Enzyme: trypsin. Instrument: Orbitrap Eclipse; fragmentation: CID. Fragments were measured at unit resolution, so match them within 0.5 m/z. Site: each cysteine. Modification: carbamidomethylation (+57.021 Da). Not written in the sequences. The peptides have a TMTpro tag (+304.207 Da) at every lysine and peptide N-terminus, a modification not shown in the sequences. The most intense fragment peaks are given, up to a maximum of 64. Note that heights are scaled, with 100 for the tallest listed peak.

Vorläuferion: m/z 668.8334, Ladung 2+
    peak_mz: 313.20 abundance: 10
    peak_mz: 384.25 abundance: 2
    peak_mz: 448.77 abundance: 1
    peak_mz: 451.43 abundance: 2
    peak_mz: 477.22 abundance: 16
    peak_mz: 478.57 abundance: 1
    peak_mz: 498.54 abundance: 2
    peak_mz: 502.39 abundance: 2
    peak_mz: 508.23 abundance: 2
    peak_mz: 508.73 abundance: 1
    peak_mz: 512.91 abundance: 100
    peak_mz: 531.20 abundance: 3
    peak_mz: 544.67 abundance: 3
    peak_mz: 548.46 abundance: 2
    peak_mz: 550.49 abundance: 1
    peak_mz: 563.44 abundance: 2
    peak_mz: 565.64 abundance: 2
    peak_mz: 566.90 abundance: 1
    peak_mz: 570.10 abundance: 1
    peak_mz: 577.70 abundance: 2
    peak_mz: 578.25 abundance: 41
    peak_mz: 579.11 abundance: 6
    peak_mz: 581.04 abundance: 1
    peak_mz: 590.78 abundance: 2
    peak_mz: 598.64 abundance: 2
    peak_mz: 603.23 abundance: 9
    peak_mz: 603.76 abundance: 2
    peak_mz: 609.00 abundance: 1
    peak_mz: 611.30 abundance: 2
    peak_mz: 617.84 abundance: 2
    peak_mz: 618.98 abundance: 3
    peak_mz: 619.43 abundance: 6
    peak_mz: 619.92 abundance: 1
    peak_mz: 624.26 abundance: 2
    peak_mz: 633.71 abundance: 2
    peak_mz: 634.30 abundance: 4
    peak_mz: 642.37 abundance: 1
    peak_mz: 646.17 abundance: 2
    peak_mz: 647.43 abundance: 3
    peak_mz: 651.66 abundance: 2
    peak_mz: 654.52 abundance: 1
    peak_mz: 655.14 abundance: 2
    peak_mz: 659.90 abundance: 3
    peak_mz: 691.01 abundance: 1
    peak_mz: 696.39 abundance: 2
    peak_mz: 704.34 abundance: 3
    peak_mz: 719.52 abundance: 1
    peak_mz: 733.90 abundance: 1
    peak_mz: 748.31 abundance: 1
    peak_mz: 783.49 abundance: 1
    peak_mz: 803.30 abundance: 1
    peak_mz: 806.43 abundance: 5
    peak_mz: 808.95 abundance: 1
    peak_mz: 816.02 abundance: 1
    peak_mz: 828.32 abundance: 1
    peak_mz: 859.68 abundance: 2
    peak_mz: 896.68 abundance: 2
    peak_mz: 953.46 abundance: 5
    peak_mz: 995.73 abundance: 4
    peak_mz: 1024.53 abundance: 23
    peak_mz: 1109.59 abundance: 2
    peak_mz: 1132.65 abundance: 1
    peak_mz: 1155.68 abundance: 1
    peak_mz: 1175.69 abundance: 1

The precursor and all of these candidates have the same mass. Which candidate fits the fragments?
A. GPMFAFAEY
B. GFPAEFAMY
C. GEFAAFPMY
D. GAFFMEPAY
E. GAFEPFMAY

B = GFPAEFAMY.

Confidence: 0.99
Peak annotations: 313.20 = y2; 384.25 = y3; 531.20 = y4; 578.25 = a3; 659.90 = prec-H2O++; 806.43 = b5; 953.46 = b6; 1024.53 = b7